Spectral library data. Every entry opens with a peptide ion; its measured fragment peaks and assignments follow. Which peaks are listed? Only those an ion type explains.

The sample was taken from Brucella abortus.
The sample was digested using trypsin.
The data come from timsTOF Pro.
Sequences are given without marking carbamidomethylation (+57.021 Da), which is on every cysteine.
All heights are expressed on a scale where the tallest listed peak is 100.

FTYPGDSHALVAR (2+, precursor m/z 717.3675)
- 1022.541;100 y10
- 1185.600;39 y11
- 925.486;27 y9
- 1167.585;10 y11-H2O
- 458.308;9 y4
- 394.178;7 b3-H2O
- 753.442;6 y7
- 529.344;6 y5
- 270.111;5 int. PGD
- 868.456;3 y8
- 643.835;3 y12++
- 249.121;2 b2
- 666.398;2 y6
- 502.768;2 y10-H2O++
- 328.200;2 y3-NH3
- 509.241;2 b4
- 887.351;2 b8-H2O
Probability correct: 99%

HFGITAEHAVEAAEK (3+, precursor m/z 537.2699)
- 447.218;100 b8++
- 1325.671;71 y13
- 285.138;66 b2
- 596.792;62 b11++
- 717.381;59 y7
- 632.304;51 b12++
- 728.370;49 y14-NH3++
- 756.370;44 b7
- 736.877;41 y14++
- 646.342;39 y6
- 627.325;33 b6
- 482.737;32 b9++
- 347.189;32 y3
- 623.309;27 b12-H2O++
Probability correct: 99%

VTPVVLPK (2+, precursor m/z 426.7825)
- 652.439;100 y6
- 296.198;48 int. PVV
- 409.282;42 int. PVVL
- 456.320;36 y4
- 555.385;31 y5
- 244.166;24 y2
- 226.154;14 y2-H2O
- 379.233;9 b4-H2O
- 506.335;8 int. PVVLP
- 298.173;6 b3
- 211.143;5 int. LP
- 357.254;5 y3
- 397.249;3 b4
- 340.222;3 y3-NH3
Probability correct: 99%

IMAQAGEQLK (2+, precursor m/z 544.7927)
- 844.451;100 y8
- 645.358;77 y6
- 574.320;38 y5
- 773.416;34 y7
- 975.494;33 y9
- 217.137;8 a2
- 245.132;7 b2
- 388.253;6 y3
- 517.302;6 y4
- 444.228;5 b4
- 315.130;5 int. GEQ
- 316.169;4 b3
- 402.181;4 int. MAQA
- 386.164;4 int. QAGE
- 416.233;3 a4
- 371.232;2 y3-NH3
- 829.383;2 b8
Probability correct: 99%